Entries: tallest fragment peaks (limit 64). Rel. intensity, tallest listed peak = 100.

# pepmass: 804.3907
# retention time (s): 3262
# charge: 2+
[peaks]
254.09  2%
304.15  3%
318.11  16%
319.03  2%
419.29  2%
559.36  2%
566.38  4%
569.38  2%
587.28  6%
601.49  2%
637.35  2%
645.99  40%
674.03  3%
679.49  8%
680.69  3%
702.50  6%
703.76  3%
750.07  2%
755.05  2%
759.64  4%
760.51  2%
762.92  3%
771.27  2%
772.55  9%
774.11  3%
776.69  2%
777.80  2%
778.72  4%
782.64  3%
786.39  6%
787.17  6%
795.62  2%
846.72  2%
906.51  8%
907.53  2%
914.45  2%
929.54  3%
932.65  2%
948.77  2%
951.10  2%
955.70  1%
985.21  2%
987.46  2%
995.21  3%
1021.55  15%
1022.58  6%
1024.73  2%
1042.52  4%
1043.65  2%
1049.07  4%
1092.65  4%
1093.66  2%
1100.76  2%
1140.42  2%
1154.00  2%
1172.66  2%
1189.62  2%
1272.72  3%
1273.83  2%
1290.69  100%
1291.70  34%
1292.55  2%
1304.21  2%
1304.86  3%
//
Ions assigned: 1290.69 y12 | 645.99 y12^2 | 1291.70 y12 isotope | 318.11 b3 | 1021.55 y9 | 906.51 y8 | 679.49 y5 | 1022.58 y9 isotope | 587.28 b6 | 566.38 y4 | 1092.65 y10 | 778.72 y6 | 1042.52 b11 | 929.54 b10 | 304.15 y2 | 1304.86 b13 | 1272.72 y12-H2O | 680.69 y5 isotope | 907.53 y8 isotope | 1189.62 b12 | 795.62 parent-H2O^2 | 1093.66 y10 isotope | 1024.73 b11-H2O | 1273.83 y12-H2O isotope | 1043.65 b11 isotope
Best hit: M(+15.99)GIPTAN(+0.98)GAVLFDER - secure, 98%
Intensity explained: 73% | Bonds covered: 9 of 14 | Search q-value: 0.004 | Residues the ladder does not order: M1-I3, P4-T5, G8-A9, E14-R15

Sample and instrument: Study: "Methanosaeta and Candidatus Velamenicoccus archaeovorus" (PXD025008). Sample details: run type: fraction series; organism: Methanosaeta and Candidatus Velamenicoccus archaeovorus (enrichment culture); material: cells; medium: methanogenic medium with limonene as carbon source; fraction: gel slice 01. Protease used: trypsin. The mass spectrometer used was LTQ Orbitrap Velos, with CID as the fragmentation method. Fragment tolerance: 0.5 m/z.